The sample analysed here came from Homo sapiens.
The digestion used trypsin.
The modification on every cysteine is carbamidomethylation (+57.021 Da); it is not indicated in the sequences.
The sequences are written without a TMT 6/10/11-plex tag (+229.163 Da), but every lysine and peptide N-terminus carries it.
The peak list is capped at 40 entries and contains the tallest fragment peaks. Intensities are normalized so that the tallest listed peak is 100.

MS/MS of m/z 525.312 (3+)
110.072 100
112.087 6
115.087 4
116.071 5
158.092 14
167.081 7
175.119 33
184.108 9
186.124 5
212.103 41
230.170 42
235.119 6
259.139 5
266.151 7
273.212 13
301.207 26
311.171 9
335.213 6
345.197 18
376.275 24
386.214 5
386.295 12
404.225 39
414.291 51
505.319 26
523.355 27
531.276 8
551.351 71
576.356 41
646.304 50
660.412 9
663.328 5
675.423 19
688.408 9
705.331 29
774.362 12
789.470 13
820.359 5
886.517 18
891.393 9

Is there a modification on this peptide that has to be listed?
None.

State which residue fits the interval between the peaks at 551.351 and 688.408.
Taking the difference yields 137.057, in agreement with histidine (H), residue mass 137.059.

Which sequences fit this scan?
AIHHPNVAEK, very strong

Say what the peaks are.
110.072 = imm(H), 184.108 = int. PN-28, 212.103 = int. PN, 230.170 = whole tag, 235.119 = int. HP, 273.212 = a1, 301.207 = b1, 311.171 = int. PNV, 376.275 = y1, 386.295 = a2, 414.291 = b2, 505.319 = y2, 523.355 = a3, 551.351 = b3, 576.356 = y3, 660.412 = a4, 675.423 = y4, 688.408 = b4, 789.470 = y5, 886.517 = y6

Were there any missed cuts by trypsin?
The peptide contains none.

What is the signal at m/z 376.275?
At m/z 376.275 the ion is y1, which denotes the last residue (K), charge 1+.

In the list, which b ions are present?
b1, b2, b3 and b4.